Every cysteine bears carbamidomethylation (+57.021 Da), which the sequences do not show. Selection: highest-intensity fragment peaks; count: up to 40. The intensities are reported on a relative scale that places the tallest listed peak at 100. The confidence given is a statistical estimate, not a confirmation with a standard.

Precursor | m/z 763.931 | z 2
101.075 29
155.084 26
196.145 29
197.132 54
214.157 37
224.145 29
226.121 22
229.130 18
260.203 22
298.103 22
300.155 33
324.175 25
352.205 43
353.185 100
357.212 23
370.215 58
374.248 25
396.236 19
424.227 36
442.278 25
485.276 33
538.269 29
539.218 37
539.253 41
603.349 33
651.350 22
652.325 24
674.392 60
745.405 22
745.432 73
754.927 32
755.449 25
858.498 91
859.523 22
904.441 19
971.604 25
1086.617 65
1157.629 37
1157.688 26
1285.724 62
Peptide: QLQADILAATQNLK
Certainty: firm, 99%
PTMs: none | Matched intensity: 68% | Protein match: Transmembrane protein 119 (TMEM119, Q4V9L6) | Residues: 171-184 | Species: Homo sapiens | Observed mass: 1525.847 Da | Residues whose order the peaks leave open: Q1-L2, T10-Q11, L13-K14
Fragment assignments:
101.075 29 unassigned
155.084 26 unassigned
196.145 29 unassigned
197.132 54 unassigned
214.157 37 a2
224.145 29 b2-H2O
226.121 22 unassigned
229.130 18 unassigned
260.203 22 y2
298.103 22 unassigned
300.155 33 unassigned
324.175 25 unassigned
352.205 43 b3-H2O
353.185 100 b3-NH3
357.212 23 y3-NH3
370.215 58 b3
374.248 25 y3
396.236 19 unassigned
424.227 36 b4-NH3
442.278 25 unassigned
485.276 33 y4-NH3
538.269 29 b5-H2O
539.218 37 unassigned
539.253 41 b5-NH3
603.349 33 y5
651.350 22 b6-H2O
652.325 24 b6-NH3
674.392 60 y6
745.405 22 unassigned
745.432 73 y7
754.927 32 precursor-H2O++
755.449 25 unassigned
858.498 91 y8
859.523 22 unassigned
904.441 19 unassigned
971.604 25 y9
1086.617 65 y10
1157.629 37 unassigned
1157.688 26 y11
1285.724 62 y12

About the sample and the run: The material is from Homo sapiens. Protein digestion was performed with trypsin. Measured on TripleTOF 5600.